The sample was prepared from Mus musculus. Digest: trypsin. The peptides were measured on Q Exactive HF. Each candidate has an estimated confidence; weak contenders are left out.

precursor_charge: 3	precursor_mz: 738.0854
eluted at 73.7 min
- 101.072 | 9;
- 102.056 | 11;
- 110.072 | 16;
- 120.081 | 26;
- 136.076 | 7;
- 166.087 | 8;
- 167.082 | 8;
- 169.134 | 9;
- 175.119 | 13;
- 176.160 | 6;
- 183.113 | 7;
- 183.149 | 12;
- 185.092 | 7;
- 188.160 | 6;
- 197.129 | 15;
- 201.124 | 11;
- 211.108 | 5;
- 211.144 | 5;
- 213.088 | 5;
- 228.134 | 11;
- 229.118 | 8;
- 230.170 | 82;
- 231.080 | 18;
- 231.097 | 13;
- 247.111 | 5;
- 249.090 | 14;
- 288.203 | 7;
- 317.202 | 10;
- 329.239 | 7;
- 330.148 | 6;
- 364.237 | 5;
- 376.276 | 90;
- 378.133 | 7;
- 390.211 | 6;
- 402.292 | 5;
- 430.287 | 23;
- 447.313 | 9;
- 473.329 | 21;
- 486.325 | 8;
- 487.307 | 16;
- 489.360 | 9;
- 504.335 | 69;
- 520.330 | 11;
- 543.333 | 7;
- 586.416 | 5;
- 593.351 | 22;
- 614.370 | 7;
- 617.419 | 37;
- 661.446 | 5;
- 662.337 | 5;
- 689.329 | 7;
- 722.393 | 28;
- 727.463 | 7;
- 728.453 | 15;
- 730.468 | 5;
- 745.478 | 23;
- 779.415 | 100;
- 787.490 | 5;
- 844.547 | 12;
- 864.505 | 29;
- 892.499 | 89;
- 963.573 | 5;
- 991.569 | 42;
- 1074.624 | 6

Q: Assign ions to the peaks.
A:
376.276	y1
504.335	y2
617.419	y3
745.478	y4
844.547	y5
317.202	b1
430.287	b2
593.351	b3
722.393	b4
779.415	b5
892.499	b6
991.569	b7
486.325	y2-H2O
727.463	y4-H2O
728.453	y4-NH3
402.292	a2
864.505	a6
963.573	a7
201.124	int. EV-CO
211.108	int. EV-H2O
213.088	int. TE-H2O
228.134	int. VQ
229.118	int. EV
231.080	int. M(ox)T-H2O
231.097	int. TE
247.111	int. VM(ox)
249.090	int. M(ox)T
378.133	int. M(ox)TE
101.072	Imm-Q
102.056	Imm-E
136.076	Imm-Y
230.170	intact tag

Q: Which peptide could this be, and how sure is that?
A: (tmt)-SLYEGLVM(ox)TEVQIQK(tmt)
Match confidence: almost certain
Close rivals: none found